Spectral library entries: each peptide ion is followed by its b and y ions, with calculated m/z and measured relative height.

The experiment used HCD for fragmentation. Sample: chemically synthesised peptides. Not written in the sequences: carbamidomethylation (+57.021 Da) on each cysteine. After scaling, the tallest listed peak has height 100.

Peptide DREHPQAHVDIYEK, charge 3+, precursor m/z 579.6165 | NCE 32
147.113|22 [y1]
269.622|3 [b4²⁺]
272.135|3 [b2]
276.155|11 [y2]
318.148|1 [b5²⁺]
382.178|15 [b6²⁺]
401.178|6 [b3]
417.696|8 [b7²⁺]
439.219|8 [y3]
452.232|8 [y7²⁺]
486.226|22 [b8²⁺]
487.751|3 [y8²⁺]
535.760|14 [b9²⁺]
538.237|61 [b4]
551.780|1 [y9²⁺]
552.303|10 [y4]
593.273|100 [b10²⁺]
600.306|35 [y10²⁺]
649.815|33 [b11²⁺]
667.330|10 [y5]
731.347|14 [b12²⁺]
763.348|9 [b6]
766.398|15 [y6]
795.868|13 [b13²⁺]
834.385|14 [b7]
903.457|10 [y7]
971.444|2 [b8]
974.494|12 [y8]
1102.553|1 [y9]
1199.605|1 [y10]

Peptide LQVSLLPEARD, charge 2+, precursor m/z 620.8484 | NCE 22
134.045|4 [y1]
242.150|84 [b2]
341.218|26 [b3]
361.183|4 [y3]
428.250|16 [b4]
500.277|12 [y9²⁺]
541.334|25 [b5]
554.330|3 [b10²⁺]
564.306|9 [y10²⁺]
587.278|100 [y5]
654.419|38 [b6]
700.362|63 [y6]
813.446|27 [y7]
900.479|53 [y8]
999.547|73 [y9]

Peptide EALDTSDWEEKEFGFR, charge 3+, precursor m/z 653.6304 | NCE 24
175.119|2 [y1]
201.087|24 [b2]
263.642|1 [y4²⁺]
314.171|3 [b3]
322.187|1 [y2]
328.164|1 [y5²⁺]
379.209|5 [y3]
392.211|2 [y6²⁺]
429.198|1 [b4]
456.732|4 [y7²⁺]
521.254|3 [y8²⁺]
526.277|7 [y4]
530.246|1 [b5]
614.293|15 [y9²⁺]
617.278|1 [b6]
655.320|5 [y5]
671.807|17 [y10²⁺]
715.323|60 [y11²⁺]
717.307|1 [b12²⁺]
732.305|1 [b7]
765.847|79 [y12²⁺]
783.415|2 [y6]
819.352|1 [b14²⁺]
823.360|100 [y13²⁺]
879.902|37 [y14²⁺]
912.457|2 [y7]
915.421|3 [y15²⁺]
1041.500|2 [y8]
1227.579|1 [y9]
1342.606|1 [y10]
1429.638|1 [y11]

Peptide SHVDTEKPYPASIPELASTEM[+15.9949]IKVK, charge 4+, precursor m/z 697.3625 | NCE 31
147.113|34 [y1]
225.098|100 [b2]
246.181|15 [y2]
324.167|35 [b3]
374.276|11 [y3]
432.747|6 [y7²⁺]
439.194|15 [b4]
447.719|6 [b8²⁺]
476.263|20 [y8²⁺]
487.360|6 [y4]
508.256|5 [b14³⁺]
511.781|18 [y9²⁺]
529.251|34 [b9²⁺]
540.241|9 [b5]
568.323|13 [y10²⁺]
577.318|10 [y16³⁺]
613.296|15 [b11²⁺]
632.844|6 [y11²⁺]
634.396|9 [y5]
656.812|42 [b12²⁺]
669.284|31 [b6]
675.337|10 [b19³⁺]
681.371|75 [y12²⁺]
713.354|61 [b13²⁺]
763.438|14 [y6]
797.379|16 [b7]
821.761|7 [y22³⁺]
826.402|83 [b15²⁺]
854.784|11 [y23³⁺]
864.486|21 [y7]
865.474|46 [y16²⁺]
882.944|11 [b16²⁺]
894.432|8 [b8]
918.462|10 [b17²⁺]
951.518|52 [y8]
995.532|11 [y18²⁺]
1022.555|30 [y9]
1057.495|13 [b9]
1135.639|8 [y10]
1361.734|24 [y12]
1425.701|10 [b13]

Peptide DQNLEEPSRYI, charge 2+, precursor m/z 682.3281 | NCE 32
132.102|2 [y1]
244.093|100 [b2]
295.165|6 [y2]
318.179|2 [y5²⁺]
358.136|66 [b3]
451.266|5 [y3]
471.220|17 [b4]
535.249|1 [b9²⁺]
538.298|4 [y4]
600.262|4 [b5]
635.351|97 [y5]
729.305|1 [b6]
764.394|43 [y6]
893.436|55 [y7]
1006.520|16 [y8]
1069.491|2 [b9]
1120.563|20 [y9]

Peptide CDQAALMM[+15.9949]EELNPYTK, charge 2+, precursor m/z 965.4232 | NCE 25
147.113|5 [y1]
248.160|19 [y2]
276.065|13 [b2]
404.123|35 [b3]
411.224|4 [y3]
475.161|27 [b4]
508.277|100 [y4]
546.198|29 [b5]
622.320|36 [y5]
659.282|30 [b6]
735.404|14 [y6]
790.322|16 [b7]
827.894|9 [y14²⁺]
864.446|15 [y7]
993.489|20 [y8]
1066.400|5 [b9]
1140.524|43 [y9]
1195.443|3 [b10]
1271.565|64 [y10]
1308.527|11 [b11]
1384.649|59 [y11]
1422.570|18 [b12]
1455.686|44 [y12]
1526.723|20 [y13]

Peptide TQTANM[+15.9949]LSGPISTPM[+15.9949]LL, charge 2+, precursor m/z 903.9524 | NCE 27
230.114|6 [b2]
245.186|4 [y2]
331.161|3 [b3]
392.221|4 [y3]
402.198|2 [b4]
489.274|100 [y4]
516.241|2 [b5]
590.322|11 [y5]
663.277|7 [b6]
677.354|4 [y6]
776.361|7 [b7]
863.393|6 [b8]
887.491|5 [y8]
920.414|4 [b9]
944.512|9 [y9]
1017.467|1 [b10]
1031.544|6 [y10]
1130.551|13 [b11]
1217.583|3 [b12]
1318.631|6 [b13]

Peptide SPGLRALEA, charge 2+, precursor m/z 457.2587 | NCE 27
185.092|18 [b2]
219.098|5 [y2]
242.114|6 [b3]
291.672|1 [b6²⁺]
332.182|1 [y3]
348.214|9 [b7²⁺]
365.216|1 [y7²⁺]
403.219|1 [y4]
412.735|37 [b8²⁺]
413.743|100 [y8²⁺]
511.299|3 [b5]
559.320|9 [y5]
582.336|5 [b6]
672.404|7 [y6]
695.420|30 [b7]
729.425|71 [y7]
824.462|17 [b8]
826.478|7 [y8]

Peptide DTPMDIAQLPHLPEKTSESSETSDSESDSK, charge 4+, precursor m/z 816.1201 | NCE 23
147.113|12 [y1]
217.082|38 [b2]
234.145|19 [y2]
436.204|8 [y4]
652.278|11 [y6]
697.674|12 [b19³⁺]
759.672|13 [y21³⁺]
767.305|12 [y7]
797.366|9 [y22³⁺]
854.337|18 [y8]
863.731|27 [y24³⁺]
894.453|9 [b16²⁺]
901.426|27 [y25³⁺]
939.768|100 [y26³⁺]
955.385|19 [y9]
965.406|48 [y18²⁺]
983.449|38 [y27³⁺]
1010.112|10 [b28³⁺]
1015.800|84 [y28³⁺]
1021.948|7 [y19²⁺]
1049.482|9 [y29³⁺]
1090.477|7 [y20²⁺]
1139.004|29 [y21²⁺]
1171.460|10 [y11]
1195.546|8 [y22²⁺]
1258.492|7 [y12]
1295.094|7 [y24²⁺]

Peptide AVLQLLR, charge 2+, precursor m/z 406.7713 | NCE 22
171.113|40 [b2]
175.119|5 [y1]
265.176|1 [y4²⁺]
284.197|7 [b3]
288.203|7 [y2]
321.719|46 [y5²⁺]
371.253|4 [y6²⁺]
401.287|21 [y3]
412.255|2 [b4]
525.340|1 [b5]
529.346|41 [y4]
638.424|1 [b6]
642.430|100 [y5]
741.498|2 [y6]

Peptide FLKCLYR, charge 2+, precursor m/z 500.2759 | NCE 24
175.119|8 [y1]
261.160|21 [b2]
338.182|7 [y2]
370.200|100 [y5²⁺]
389.255|3 [b3]
426.742|37 [y6²⁺]
451.266|9 [y3]
549.285|6 [b4]
611.297|69 [y4]
662.369|3 [b5]
739.392|96 [y5]
825.433|4 [b6]
852.476|8 [y6]